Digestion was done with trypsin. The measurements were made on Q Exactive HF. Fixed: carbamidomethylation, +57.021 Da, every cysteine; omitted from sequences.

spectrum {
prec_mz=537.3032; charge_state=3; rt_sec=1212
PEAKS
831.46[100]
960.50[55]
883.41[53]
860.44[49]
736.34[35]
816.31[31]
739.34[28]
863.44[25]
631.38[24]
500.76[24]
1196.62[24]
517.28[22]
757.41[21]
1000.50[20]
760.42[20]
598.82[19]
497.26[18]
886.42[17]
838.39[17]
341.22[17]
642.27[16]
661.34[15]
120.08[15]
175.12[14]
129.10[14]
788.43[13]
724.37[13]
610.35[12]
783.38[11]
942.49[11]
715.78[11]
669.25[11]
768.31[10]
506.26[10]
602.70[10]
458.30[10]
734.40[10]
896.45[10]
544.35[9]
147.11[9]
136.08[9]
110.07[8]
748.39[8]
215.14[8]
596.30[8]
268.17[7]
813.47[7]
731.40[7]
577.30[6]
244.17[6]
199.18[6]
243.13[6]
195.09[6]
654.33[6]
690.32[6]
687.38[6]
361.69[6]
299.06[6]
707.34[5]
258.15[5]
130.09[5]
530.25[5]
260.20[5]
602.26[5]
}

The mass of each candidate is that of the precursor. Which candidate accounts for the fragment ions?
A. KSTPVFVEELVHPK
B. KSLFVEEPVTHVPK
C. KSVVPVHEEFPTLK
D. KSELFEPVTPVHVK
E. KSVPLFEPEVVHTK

Answer: C

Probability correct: 0.99
Assignments: 110.07: H immonium; 120.08: F immonium; 129.10: y1-H2O; 130.09: y1-NH3; 147.11: y1; 260.20: y2; 458.30: y4; 500.76: y8 2+; 598.82: y10 2+; 734.40: y6; 863.44: y7; 1000.50: y8; 1196.62: y10